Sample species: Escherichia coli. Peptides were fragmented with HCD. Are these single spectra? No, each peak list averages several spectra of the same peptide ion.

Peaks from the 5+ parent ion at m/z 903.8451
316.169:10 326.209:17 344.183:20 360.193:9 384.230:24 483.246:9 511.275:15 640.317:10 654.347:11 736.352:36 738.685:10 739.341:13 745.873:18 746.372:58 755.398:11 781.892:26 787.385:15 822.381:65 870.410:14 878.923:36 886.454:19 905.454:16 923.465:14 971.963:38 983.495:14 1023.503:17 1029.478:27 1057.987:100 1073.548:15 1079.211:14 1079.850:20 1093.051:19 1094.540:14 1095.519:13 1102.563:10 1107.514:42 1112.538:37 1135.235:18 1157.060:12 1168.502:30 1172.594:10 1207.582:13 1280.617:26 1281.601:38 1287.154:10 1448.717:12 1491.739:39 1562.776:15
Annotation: int. TLE = 344.183, y5 = 511.275, y6 = 640.317, int. PKEDAL = 654.347, y13²⁺ = 736.352, y20³⁺ = 738.685, y7 = 787.385, y15²⁺ = 822.381, b8 = 870.410, y16²⁺ = 878.923, y8 = 886.454, y17²⁺ = 971.963, b9 = 983.495, y18²⁺ = 1029.478, y19²⁺ = 1057.987, b21-H2O²⁺ = 1093.051, b10-NH3 = 1095.519, y20²⁺ = 1107.514, b10 = 1112.538, y32³⁺ = 1135.235, y21²⁺ = 1157.060, y22²⁺ = 1207.582, b12 = 1280.617, b12 isotope = 1281.601, b25²⁺ = 1287.154, b14 = 1448.717
Sequences that fit: {"PLGNNSWTLEPAPAPKEDALTVVGDWLGDARENDVFEHAGAR": "90%"}
Modified residues: none | Elemental formula: C199H300N56O65 | Theoretical neutral mass: 4514.1891 Da | Intensity explained: 62% | Cleavages seen: 18 of 41 | Source protein: Fe(3+) dicitrate transport protein FecA (fecA, P13036) | Taxon: Escherichia coli